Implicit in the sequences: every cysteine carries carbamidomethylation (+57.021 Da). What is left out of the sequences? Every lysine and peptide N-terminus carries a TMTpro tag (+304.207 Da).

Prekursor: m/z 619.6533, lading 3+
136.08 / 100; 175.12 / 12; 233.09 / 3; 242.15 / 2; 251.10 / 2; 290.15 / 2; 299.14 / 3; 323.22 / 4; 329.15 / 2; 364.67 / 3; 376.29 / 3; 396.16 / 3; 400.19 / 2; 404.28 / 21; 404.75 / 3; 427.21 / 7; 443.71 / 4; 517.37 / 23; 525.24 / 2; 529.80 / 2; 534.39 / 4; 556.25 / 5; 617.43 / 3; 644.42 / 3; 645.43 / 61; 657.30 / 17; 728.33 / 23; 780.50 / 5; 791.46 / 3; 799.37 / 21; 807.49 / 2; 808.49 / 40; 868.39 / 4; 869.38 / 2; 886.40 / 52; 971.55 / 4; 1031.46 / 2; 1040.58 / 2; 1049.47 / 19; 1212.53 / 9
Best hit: VLQYYSAATEHDR (high)
Chemical formula: C76[13C]7H126N20[15N]2O26
Error: -0.5 ppm
Explained intensity: 95%
Backbone bonds with an ion: 12 of 12
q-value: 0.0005
Protein: Serine/threonine-protein kinase mTOR (Mtor, Q9JLN9)
Residues: 1772-1784
Precursor neutral mass: 1855.938 Da
Marked peaks:
136.08 / 100 immonium Y; 175.12 / 12 y1; 233.09 / 3 internal-YS-H2O; 242.15 / 2 internal-LQ; 251.10 / 2 internal-YS; 290.15 / 2 y2; 299.14 / 3 unknown; 323.22 / 4 unknown; 329.15 / 2 y5^2; 364.67 / 3 y6^2; 376.29 / 3 a1; 396.16 / 3 unknown; 400.19 / 2 y7^2; 404.28 / 21 b1; 404.75 / 3 unknown; 427.21 / 7 y3; 443.71 / 4 y8^2; 517.37 / 23 b2; 525.24 / 2 y9^2; 529.80 / 2 unknown; 534.39 / 4 unknown; 556.25 / 5 y4; 617.43 / 3 a3; 644.42 / 3 unknown; 645.43 / 61 b3; 657.30 / 17 y5; 728.33 / 23 y6; 780.50 / 5 a4; 791.46 / 3 b4-NH3; 799.37 / 21 y7; 807.49 / 2 unknown; 808.49 / 40 b4; 868.39 / 4 y8-H2O; 869.38 / 2 y8-NH3; 886.40 / 52 y8; 971.55 / 4 b5; 1031.46 / 2 y9-H2O; 1040.58 / 2 b6-H2O; 1049.47 / 19 y9; 1212.53 / 9 y10

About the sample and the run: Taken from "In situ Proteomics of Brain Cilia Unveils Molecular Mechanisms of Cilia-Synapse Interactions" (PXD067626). The sample was taken from Mus musculus. Sample conditions: extract: streptavidin-enriched biotinylated proteins; fraction: fraction 4. Digestion was done with trypsin. MS/MS fragmentation: HCD.